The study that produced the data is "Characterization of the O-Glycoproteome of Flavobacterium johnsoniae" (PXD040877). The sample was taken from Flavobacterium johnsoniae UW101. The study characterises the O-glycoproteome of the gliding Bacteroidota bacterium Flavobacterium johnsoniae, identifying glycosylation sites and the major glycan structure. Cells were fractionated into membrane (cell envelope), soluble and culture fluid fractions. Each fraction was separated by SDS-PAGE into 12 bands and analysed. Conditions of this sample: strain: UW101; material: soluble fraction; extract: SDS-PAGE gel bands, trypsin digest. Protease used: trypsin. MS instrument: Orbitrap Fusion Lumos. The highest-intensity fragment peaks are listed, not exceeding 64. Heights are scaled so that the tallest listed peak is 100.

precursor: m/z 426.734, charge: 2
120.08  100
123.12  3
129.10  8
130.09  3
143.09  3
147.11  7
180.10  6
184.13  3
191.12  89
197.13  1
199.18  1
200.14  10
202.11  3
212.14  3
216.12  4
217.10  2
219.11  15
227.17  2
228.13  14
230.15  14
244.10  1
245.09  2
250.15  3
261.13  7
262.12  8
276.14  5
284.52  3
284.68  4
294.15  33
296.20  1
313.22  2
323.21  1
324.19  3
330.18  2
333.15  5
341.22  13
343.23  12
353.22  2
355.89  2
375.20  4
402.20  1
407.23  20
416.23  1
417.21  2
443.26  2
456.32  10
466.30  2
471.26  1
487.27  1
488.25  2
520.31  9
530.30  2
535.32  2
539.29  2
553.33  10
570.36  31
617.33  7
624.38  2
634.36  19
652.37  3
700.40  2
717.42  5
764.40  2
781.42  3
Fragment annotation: y1+ = 147.11; y2+ = 294.15; y3+ = 407.23; y4+ = 520.31; y5+ = 634.36; y6+ = 781.42; b2+ = 219.11; b3+ = 333.15; y1-H2O+ = 129.10; y1-NH3+ = 130.09; y2-CH4SO+ = 230.15; y2-H2O+ = 276.14; y3-CH4SO+ = 343.23; y4-CH4SO+ = 456.32; y5-CH4SO+ = 570.36; y5-NH3+ = 617.33; y6-CH4SO+ = 717.42; y6-NH3+ = 764.40; a2+ = 191.12; internal-LL-CO = 199.18; internal-NL-CO = 200.14; internal-LL = 227.17; internal-NL = 228.13; internal-LM[Oxidation] = 261.13; internal-FN = 262.12; internal-NLL = 341.22; internal-FNL = 375.20; internal-NLLM[Oxidation] = 488.25; F immonium = 120.08
Top candidate: AFNLLM[Oxidation]K
Certainty: 0.99
Modified residues: oxidation on M6
Calculated mass: 851.4575 Da
Explained intensity: 84%
Bonds covered: 6 of 6
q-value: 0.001
Protein: Ppx/GppA phosphatase (Fjoh_4534, A5FB83)
Protein's organism: Flavobacterium johnsoniae
Residues whose order the peaks leave open: none